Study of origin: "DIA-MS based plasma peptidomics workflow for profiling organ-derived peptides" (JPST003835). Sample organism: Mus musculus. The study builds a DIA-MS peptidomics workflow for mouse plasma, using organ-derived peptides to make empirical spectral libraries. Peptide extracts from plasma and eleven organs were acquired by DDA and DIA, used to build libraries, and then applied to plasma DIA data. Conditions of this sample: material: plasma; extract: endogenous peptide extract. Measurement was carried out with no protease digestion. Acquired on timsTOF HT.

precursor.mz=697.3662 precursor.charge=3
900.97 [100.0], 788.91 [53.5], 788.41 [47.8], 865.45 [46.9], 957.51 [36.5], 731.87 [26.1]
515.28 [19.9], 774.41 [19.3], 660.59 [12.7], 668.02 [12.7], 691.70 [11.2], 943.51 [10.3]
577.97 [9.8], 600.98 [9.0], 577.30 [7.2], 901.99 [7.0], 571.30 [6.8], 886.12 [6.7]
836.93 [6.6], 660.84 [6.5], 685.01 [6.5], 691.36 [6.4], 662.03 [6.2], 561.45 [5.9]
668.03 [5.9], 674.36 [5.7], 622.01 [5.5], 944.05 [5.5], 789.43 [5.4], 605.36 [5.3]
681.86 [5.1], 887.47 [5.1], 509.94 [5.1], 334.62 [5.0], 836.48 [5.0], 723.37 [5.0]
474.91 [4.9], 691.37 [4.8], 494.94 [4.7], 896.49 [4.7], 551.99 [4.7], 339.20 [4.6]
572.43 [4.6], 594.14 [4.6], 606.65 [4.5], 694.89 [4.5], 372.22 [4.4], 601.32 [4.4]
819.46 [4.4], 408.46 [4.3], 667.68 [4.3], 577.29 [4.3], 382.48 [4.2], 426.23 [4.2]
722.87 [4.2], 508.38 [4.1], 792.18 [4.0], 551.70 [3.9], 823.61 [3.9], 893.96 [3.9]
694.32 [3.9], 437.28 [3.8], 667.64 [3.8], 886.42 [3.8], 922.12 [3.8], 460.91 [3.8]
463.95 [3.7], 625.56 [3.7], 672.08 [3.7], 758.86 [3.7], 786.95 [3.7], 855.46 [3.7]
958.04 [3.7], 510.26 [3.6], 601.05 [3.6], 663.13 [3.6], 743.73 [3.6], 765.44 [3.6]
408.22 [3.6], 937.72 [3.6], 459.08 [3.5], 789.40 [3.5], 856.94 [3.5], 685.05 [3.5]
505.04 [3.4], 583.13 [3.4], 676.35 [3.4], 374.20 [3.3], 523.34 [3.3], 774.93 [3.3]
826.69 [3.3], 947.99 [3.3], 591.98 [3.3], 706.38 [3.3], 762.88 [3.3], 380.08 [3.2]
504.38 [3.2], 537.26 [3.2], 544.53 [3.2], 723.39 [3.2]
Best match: KVADALANAAGHLDDLPGALSA
Estimated confidence: probable
Calculated monoisotopic mass: 2089.0804 Da; Precursor error: -1.7 ppm; Share of listed intensity explained: 49%; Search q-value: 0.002; Precursor neutral mass: 2089.077 Da; Stretches of unproven order: K1-D14, S21-A22
Identified fragments:
426.23: internal PGALS
515.28: y6
674.36: b14^2+
691.36: p-H2O^3+
691.70: p-NH3^3+
722.87: b15-H2O^2+
723.37: b15-H2O^2+ isotope
731.87: b15^2+
765.44: b8-H2O
788.41: b16^2+
788.91: b16^2+ isotope
836.48: b9-H2O
836.93: b17^2+
856.94: b18-NH3^2+
865.45: b18^2+
900.97: b19^2+
957.51: b20^2+